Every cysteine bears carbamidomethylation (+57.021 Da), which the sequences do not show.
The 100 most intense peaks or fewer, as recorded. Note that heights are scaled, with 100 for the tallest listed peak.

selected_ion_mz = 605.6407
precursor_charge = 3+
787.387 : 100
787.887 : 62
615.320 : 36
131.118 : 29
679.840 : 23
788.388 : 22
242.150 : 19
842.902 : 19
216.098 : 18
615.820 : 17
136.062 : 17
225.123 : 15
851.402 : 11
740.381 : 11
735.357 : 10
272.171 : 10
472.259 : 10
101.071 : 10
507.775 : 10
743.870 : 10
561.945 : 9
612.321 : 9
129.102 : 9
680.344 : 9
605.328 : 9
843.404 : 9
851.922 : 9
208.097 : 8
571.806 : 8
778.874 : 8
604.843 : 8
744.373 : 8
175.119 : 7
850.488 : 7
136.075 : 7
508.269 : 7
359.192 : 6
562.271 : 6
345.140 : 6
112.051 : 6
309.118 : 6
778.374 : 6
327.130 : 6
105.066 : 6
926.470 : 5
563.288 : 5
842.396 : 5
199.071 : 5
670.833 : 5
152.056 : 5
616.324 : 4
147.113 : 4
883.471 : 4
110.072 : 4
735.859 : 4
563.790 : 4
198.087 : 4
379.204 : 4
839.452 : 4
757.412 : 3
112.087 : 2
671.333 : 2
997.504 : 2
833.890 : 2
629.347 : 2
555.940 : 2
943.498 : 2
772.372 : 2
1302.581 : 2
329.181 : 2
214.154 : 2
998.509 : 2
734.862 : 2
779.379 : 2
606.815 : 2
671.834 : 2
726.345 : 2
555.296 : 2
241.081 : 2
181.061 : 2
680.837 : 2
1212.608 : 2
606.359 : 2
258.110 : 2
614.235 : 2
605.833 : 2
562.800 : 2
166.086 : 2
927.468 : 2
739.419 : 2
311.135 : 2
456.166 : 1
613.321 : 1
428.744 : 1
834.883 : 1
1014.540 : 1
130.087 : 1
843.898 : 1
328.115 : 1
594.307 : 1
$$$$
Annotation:
mz,ion
101.071,immonium Q
112.087,immonium R-NH3
175.119,y1
198.087,int QS-H2O
214.154,a2
216.098,int QS
225.123,b2-NH3
242.150,b2
258.110,int QE
272.171,y2
327.130,int SQE-H2O
329.181,b3
345.140,int SQE
379.204,y7++
428.744,y8++
472.259,y9++
507.775,y10++
555.296,y5-NH3
562.800,y11-H2O++
563.288,y11-NH3++
563.790,y11-NH3++ isotope
571.806,y11++
612.321,y6-NH3
613.321,y6-NH3 isotope
615.320,y12++
615.820,y12++ isotope
616.324,y12++ 2nd isotope
629.347,y6
670.833,y13-H2O++
671.333,y13-H2O++ isotope
671.834,y13-H2O++ 2nd isotope
679.840,y13++
680.344,y13++ isotope
734.862,y14-H2O++
735.357,y14-NH3++
735.859,y14-NH3++ isotope
740.381,y7-NH3
743.870,y14++
744.373,y14++ isotope
757.412,y7
772.372,b15++
778.374,y15-H2O++
778.874,y15-NH3++
779.379,y15-NH3++ isotope
787.387,y15++
787.887,y15++ isotope
788.388,y15++ 2nd isotope
839.452,y8-NH3
842.902,y16-NH3++
843.404,y16-NH3++ isotope
843.898,y16-NH3++ 2nd isotope
926.470,y9-NH3
927.468,y9-NH3 isotope
943.498,y9
997.504,y10-NH3
998.509,y10-NH3 isotope
1014.540,y10
1212.608,y12-NH3
Assignment: IQSQESQASVQGGSRPR
Assignment confidence: 99%
Modifications: none
Calculated mass: 1813.9031 Da
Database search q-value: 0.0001

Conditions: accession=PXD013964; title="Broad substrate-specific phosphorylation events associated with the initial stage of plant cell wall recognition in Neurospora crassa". Taxon: Neurospora crassa. Experimental condition: strain: FGSC 2489; genotype: wild type; medium: Vogel's salts, pre-grown on 2% sucrose; treatment: glucomannodextrins; dose: 2 mM; time: 2 minute. The digest was prepared with trypsin. The mass spectrometer used for acquisition was Q Exactive.